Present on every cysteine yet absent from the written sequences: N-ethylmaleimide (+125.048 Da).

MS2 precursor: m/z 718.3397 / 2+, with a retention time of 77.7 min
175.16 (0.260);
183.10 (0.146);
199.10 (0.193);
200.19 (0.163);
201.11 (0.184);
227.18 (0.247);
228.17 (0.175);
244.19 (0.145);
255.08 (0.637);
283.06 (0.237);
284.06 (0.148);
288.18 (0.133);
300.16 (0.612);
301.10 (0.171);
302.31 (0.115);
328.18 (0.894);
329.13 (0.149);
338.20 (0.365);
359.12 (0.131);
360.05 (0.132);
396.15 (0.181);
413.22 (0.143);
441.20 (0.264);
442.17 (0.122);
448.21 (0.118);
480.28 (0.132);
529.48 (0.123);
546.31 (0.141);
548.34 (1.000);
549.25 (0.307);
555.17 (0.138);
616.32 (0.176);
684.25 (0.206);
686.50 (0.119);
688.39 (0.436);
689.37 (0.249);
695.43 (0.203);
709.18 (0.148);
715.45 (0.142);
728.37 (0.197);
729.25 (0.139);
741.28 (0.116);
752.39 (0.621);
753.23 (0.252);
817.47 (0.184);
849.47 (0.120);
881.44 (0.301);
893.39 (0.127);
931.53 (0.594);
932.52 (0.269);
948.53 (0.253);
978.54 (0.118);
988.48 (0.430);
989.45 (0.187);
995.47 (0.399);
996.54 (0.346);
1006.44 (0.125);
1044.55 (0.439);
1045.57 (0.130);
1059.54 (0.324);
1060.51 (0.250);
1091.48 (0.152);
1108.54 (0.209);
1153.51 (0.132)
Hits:
#1 CVLNEGM[Oxidation]PIYR (confidence 99%)
Chemical formula: C62H98N16O19S2
Theoretical neutral mass: 1434.6636 Da
Error: +0.9 ppm
Intensity explained: 40%
Bonds covered: 8 of 10
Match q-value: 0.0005
Observed mass: 1434.665 Da
Order taken from the database: C1-V2, P8-I9
Peak labels: 175.16 y1, 338.20 y2, 548.34 y4, 695.43 y5, 752.39 y6, 881.44 y7, 995.47 y8, 1108.54 y9, 328.18 b2, 441.20 b3, 684.25 b5, 741.28 b6, 201.11 a1, 300.16 a2, 413.22 a3, 555.17 b4 or y9²⁺, 549.25 y4 isotope, 753.23 y6 isotope

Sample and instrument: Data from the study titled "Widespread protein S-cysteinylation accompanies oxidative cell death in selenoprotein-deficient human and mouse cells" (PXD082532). The study covers Homo sapiens and Mus musculus. The digesting enzyme was trypsin. Acquired on Orbitrap Fusion Lumos with HCD. Low-resolution MS/MS; allow 0.5 m/z on fragment masses.